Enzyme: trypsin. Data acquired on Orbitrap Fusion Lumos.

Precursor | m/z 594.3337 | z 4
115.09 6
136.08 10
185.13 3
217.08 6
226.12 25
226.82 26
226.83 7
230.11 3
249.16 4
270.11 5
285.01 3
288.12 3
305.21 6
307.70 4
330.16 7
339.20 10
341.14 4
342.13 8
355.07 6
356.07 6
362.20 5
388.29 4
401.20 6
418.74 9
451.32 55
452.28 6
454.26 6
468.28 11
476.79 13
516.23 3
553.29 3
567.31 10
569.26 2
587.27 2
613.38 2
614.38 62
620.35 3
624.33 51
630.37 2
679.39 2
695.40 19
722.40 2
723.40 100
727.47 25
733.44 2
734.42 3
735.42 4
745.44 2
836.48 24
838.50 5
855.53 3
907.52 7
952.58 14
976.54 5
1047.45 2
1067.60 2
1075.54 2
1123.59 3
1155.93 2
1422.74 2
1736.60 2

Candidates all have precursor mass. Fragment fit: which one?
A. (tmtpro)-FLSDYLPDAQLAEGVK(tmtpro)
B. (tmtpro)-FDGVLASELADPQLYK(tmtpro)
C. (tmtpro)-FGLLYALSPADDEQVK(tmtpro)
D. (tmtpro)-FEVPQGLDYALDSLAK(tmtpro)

Choose B, (tmtpro)-FDGVLASELADPQLYK(tmtpro). Looking at matched b and y ions, we get 2 for A, 16 for B, 2 for C and 3 for D.

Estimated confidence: secure
What each peak is:
ion	m/z
Imm-Y	136.08
LA internal	185.13
SE internal	217.08
PQ internal	226.12
ASE-H2O internal	270.11
ASE internal	288.12
whole tag	305.21
y2^2+	307.70
SEL internal	330.16
PQL internal	339.20
DPQ internal	341.14
LASE internal	401.20
y1	451.32
b1	452.28
y5-NH3^2+	468.28
y5^2+	476.79
b2	567.31
y2	614.38
b3	624.33
a4	695.40
b4	723.40
y3	727.47
b5	836.48
y4-NH3	838.50
y4	855.53
b6	907.52
y5	952.58
b7-H2O	976.54
y6	1067.60
b8	1123.59
b11	1422.74